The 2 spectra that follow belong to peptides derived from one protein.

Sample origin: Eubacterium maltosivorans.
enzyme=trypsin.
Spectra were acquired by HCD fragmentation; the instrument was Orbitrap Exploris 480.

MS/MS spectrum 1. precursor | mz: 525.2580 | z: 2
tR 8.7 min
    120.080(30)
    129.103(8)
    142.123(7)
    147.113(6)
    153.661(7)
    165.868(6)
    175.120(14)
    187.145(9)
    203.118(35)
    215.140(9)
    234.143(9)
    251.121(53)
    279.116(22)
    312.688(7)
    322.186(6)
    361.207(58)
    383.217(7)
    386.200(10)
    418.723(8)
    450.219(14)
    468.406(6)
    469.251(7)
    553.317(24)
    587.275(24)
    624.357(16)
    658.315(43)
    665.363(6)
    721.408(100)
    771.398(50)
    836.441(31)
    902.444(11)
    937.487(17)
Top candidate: FMIAHSESK - 99%
Matched peaks: 120.080 F immonium, 129.103 y1-H2O, 147.113 y1, 234.143 y2, 251.121 a2, 279.116 b2, 322.186 int IAH, 386.200 y7^2+, 450.219 y4, 587.275 y5, 658.315 y6, 771.398 y7, 902.444 y8

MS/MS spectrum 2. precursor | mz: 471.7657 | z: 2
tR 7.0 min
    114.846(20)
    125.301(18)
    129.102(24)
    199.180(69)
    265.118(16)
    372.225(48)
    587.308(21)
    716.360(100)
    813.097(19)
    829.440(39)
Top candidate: LLETNPQK - 99%
Matched peaks: 129.102 y1-H2O, 199.180 a2, 372.225 y3, 587.308 y5, 716.360 y6, 829.440 y7

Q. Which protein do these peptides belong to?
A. Class I SAM-dependent methyltransferase (CPZ25_012710, A0A4V1GM59).

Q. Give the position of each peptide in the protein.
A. LLETNPQK (57-64), FMIAHSESK (134-142).

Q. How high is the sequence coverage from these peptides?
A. 9%, that is 17 of 194 residues.